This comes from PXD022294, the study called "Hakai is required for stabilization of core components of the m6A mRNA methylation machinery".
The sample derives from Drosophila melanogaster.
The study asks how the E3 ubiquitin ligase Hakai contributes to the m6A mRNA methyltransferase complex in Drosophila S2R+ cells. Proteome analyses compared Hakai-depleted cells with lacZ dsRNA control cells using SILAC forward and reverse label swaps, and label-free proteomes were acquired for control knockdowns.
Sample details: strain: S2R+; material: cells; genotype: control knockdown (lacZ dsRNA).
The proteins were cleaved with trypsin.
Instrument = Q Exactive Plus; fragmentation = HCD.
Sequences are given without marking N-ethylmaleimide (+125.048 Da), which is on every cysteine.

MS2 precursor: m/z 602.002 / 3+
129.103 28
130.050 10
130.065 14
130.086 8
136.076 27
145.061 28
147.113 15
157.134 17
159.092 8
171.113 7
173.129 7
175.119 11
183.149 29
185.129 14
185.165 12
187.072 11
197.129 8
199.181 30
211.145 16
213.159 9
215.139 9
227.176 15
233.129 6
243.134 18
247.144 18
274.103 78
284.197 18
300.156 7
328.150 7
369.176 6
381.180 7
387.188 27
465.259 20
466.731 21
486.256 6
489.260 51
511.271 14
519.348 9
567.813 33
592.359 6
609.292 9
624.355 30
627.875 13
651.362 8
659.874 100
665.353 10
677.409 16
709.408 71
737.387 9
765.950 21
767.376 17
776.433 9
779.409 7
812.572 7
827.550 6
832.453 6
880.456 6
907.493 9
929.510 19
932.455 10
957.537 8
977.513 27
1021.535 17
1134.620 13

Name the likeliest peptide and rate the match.
SGELVAILNGLKLDM(+15.99)SK
Confidence: confident, 99%
Alternatives: -

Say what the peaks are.
659.874 y12++; 274.103 b3; 709.408 y13++; 567.813 y10++; 624.355 y11++; 199.181 internal IL-CO; 129.103 y1-H2O; 145.061 b2; 387.188 b4; 765.950 y14++; 243.134 internal EL; 284.197 internal LVA; 1021.535 y9; 157.134 internal AI-CO; 677.409 y13-CH4SO++; 147.113 y1; 227.176 internal IL; 185.129 internal AI; 511.271 y9++; 627.875 y12-CH4SO++; 1134.620 y10; 185.165 internal LV-CO; 187.072 internal GE; 213.159 internal LV; 907.493 y8; 737.387 y6; 609.292 y5; 215.139 internal EL-CO; 130.086 y1-NH3; 651.362 y12-NH3++; 957.537 y9-CH4SO; 300.156 internal GEL; 381.180 y3; 171.113 internal VA; 832.453 y7-H2O; 369.176 b4-H2O; 592.359 y11-CH4SO++; 486.256 b5

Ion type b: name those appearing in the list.
b2, b3, b4 and b5.

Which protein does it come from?
E3 ubiquitin-protein ligase Su(dx) (Su(dx), Q9Y0H4), residues 165 to 181.

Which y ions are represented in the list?
y1, y3, y5, y6, y8, y9, y10, y11, y12, y13 and y14.